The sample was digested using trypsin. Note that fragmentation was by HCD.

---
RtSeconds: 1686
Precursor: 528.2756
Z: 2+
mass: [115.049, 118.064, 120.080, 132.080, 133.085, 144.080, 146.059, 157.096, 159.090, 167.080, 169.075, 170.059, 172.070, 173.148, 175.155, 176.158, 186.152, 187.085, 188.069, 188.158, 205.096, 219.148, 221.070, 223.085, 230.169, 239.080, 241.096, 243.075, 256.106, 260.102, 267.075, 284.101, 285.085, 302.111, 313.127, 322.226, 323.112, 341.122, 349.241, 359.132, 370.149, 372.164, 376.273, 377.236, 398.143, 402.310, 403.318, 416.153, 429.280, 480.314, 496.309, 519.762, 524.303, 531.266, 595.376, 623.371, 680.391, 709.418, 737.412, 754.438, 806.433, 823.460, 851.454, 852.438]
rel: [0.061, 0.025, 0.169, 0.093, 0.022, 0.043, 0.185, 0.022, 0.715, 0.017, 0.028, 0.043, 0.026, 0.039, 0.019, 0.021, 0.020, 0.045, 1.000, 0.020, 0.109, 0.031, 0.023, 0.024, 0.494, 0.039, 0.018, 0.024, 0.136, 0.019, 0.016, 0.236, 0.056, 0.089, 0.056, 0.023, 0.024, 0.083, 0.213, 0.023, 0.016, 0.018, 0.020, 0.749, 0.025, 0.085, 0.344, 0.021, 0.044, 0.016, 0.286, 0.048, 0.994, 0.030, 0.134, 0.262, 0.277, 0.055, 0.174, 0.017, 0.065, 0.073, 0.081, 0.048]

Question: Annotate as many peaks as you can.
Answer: [(115.049, "internal-GG"), (120.080, "immonium F"), (157.096, "internal-VG"), (159.090, "immonium W"), (172.070, "internal-GN"), (187.085, "y1-H2O"), (205.096, "y1"), (230.169, "tag ion"), (302.111, "y2-NH3"), (349.241, "a1"), (359.132, "y3-NH3"), (377.236, "b1"), (416.153, "y4-NH3"), (496.309, "a2"), (519.762, "precursor-NH3^2"), (524.303, "b2"), (595.376, "a3"), (623.371, "b3"), (680.391, "b4"), (709.418, "a5"), (737.412, "b5"), (823.460, "a6"), (851.454, "b6")]

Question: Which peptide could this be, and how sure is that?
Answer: (+229.16)-FFVGGNW (98%)